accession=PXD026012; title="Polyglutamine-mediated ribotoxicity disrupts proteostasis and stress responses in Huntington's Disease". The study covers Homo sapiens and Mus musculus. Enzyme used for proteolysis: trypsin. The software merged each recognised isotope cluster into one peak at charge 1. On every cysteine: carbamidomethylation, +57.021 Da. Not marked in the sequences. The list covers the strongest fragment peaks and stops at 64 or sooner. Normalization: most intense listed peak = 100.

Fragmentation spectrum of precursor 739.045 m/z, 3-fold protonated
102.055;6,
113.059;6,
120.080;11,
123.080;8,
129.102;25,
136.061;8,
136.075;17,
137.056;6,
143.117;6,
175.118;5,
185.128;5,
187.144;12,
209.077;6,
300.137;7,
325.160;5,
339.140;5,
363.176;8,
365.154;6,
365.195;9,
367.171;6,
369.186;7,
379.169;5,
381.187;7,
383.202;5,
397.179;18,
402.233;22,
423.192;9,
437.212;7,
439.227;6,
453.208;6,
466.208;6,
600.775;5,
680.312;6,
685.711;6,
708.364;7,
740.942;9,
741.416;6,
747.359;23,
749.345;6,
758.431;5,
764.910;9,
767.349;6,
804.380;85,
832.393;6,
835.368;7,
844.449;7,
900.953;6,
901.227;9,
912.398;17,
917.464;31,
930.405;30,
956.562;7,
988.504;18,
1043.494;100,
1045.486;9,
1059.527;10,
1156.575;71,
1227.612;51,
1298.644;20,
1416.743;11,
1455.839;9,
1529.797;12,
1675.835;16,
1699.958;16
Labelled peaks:
402.233	y4
747.359	y8
804.380	y9
917.464	y10
988.504	y11
1059.527	y12
680.312	b5
767.349	b6
930.405	b7
1043.494	b8
1156.575	b9
1227.612	b10
1298.644	b11
129.102	y1-H2O
844.449	y18-H2O^2
749.345	b6-H2O
912.398	b7-H2O
185.128	internal LA
136.075	immonium Y
Peptide matches:
#1 (+43.01)-M(+15.99)RYVASYLLAALGGNSSPSAK - 40%